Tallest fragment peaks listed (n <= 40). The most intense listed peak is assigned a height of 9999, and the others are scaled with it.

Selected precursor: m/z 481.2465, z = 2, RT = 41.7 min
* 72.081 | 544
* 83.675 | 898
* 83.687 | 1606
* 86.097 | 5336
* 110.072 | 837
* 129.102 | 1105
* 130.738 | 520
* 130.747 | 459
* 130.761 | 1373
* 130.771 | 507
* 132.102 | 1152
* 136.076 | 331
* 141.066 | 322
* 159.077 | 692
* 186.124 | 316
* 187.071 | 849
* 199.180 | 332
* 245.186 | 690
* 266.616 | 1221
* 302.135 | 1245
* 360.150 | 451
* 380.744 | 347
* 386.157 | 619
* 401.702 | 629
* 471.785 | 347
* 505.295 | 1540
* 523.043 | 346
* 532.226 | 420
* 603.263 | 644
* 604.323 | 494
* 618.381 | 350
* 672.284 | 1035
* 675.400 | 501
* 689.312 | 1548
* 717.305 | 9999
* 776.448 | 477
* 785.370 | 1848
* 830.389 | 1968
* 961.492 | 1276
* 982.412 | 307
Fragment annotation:
mz,ion
86.10,L/I immonium
110.07,H immonium
132.10,y1
245.19,y2
266.62,b4++
302.14,b5++
386.16,b3-H2O
532.23,b4
603.26,b5
689.31,a6
717.31,b6
830.39,b7
Top hit: HEHQANLL (98%)
Elemental formula: C41H64N14O13; Bonds covered: 4 of 7; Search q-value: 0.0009; From protein: Splicing factor, proline- and glutamine-rich (SFPQ, P23246); Residues: 528-535; Organism: Homo sapiens; Observed mass: 960.478 Da
Looks chimeric with: GETGLGKSTL (2+, m/z 481.76): b2 187.07, y5 505.30, y6 618.38, y7 675.40, y8 776.45

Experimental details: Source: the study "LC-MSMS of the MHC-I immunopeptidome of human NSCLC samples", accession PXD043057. Sample source (organism): Homo sapiens. Note that the peptides were measured with no protease digestion. Data were collected on orbitrap.